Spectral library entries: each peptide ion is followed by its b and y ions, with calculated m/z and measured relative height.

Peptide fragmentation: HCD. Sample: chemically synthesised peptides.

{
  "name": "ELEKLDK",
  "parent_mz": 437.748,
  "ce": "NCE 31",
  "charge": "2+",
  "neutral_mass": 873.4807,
  "mz_array": [147.1128,243.1339,252.1630,262.1397,316.6843,372.1765,373.2263,375.2238,503.3188,632.3614,728.3825,745.4454],
  "intensity_array": [100,12,2,64,4,3,29,63,51,74,26,15],
  "annotation": ["y1+","b2+","y4++","y2+","y5++","b3+","y6++","y3+","y4+","y5+","b6+","y6+"]
}

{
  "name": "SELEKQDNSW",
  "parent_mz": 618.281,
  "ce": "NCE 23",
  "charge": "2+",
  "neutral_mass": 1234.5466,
  "mz_array": [205.0972,217.0819,292.1292,330.1660,406.1721,459.2086,472.7196,510.2433,516.2357,521.1990,574.7646,649.2576,715.3621,777.3526,830.3890,906.3952,944.4319,1019.4792,1031.4640],
  "intensity_array": [87,100,66,29,7,26,6,55,29,5,4,11,15,43,15,56,53,80,97],
  "annotation": ["y1+","b2+","y2+","b3+","y3+","b4+","b8++","y8++","b9++","y4+","y9++","y5+","b6+","y6+","b7+","y7+","b8+","y8+","b9+"]
}

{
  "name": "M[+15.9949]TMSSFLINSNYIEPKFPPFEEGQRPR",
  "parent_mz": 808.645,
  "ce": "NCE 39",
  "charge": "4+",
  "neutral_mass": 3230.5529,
  "mz_array": [175.1190,249.0903,272.1717,307.1801,371.7014,436.2227,509.7569,558.2833,606.8096,613.3528,680.3439,742.3954,792.9177,857.4390,871.4380,913.9810,995.5127,1052.5342,1096.0502,1115.5592,1153.0717,1209.6136,1212.6119,1584.8281],
  "intensity_array": [47,16,41,9,7,5,4,27,100,23,37,12,97,23,7,18,16,8,14,14,19,7,34,8],
  "annotation": ["y1+","b2+","y2+","y5++","y6++","y7++","y8++","y9++","y10++","y5+","y11++","y6+","y13++","y14++","y7+","y15++","y16++","y17++","y18++","y9+","y19++","y20++","y10+","y13+"]
}

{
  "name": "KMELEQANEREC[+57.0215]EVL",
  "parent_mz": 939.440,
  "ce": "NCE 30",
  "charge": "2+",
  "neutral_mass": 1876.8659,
  "mz_array": [231.1703,260.1427,389.1853,502.2694,520.2436,631.3120,679.8221,759.3705,759.8374,805.3873,824.3587,830.4077,873.8929,934.4299,1048.4728,1073.4932,1119.5099,1229.5942,1247.5685,1358.6368,1376.6111,1489.6952,1618.7377],
  "intensity_array": [4,13,19,15,3,19,7,8,10,18,83,8,100,9,24,5,33,4,29,5,22,10,5],
  "annotation": ["y2+","b2+","b3+","b4+","y4+","b5+","b11++","b6+","b12++","y6+","b13++","b7+","b14++","y7+","y8+","b9+","y9+","b10+","y10+","b11+","y11+","y12+","y13+"]
}

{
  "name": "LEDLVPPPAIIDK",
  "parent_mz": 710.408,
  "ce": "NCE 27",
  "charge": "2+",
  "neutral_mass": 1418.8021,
  "mz_array": [243.1339,358.1609,425.7553,471.2449,570.3134,656.3978,753.4505,850.5033,949.5717,1062.6558,1177.6827],
  "intensity_array": [5,20,4,15,9,2,5,100,10,1,3],
  "annotation": ["b2+","b3+","y8++","b4+","b5+","y6+","y7+","y8+","y9+","y10+","y11+"]
}

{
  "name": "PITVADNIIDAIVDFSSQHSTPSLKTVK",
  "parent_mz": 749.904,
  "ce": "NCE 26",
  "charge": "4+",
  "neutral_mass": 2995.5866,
  "mz_array": [147.1128,211.1441,312.1918,347.2289,386.7500,411.2602,482.2973,516.2790,587.6441,597.3243,625.3388,656.8646,687.3601,700.3806,711.3672,725.0548,772.4927,773.9149,824.4512,831.4283,880.9625,937.5045,973.0231,1030.5366,1052.5623,1087.0786,1123.5994],
  "intensity_array": [5,13,4,3,2,2,4,2,5,19,4,5,3,13,42,6,7,23,52,61,100,36,19,81,13,23,17],
  "annotation": ["y1+","b2+","b3+","y3+","y7++","b4+","b5+","y14+++","y16+++","b6+","y17+++","y12++","y19+++","y13++","b7+","y20+++","y7+","y14++","b8+","y15++","y16++","y17++","y18++","y19++","b10+","y20++","b11+"]
}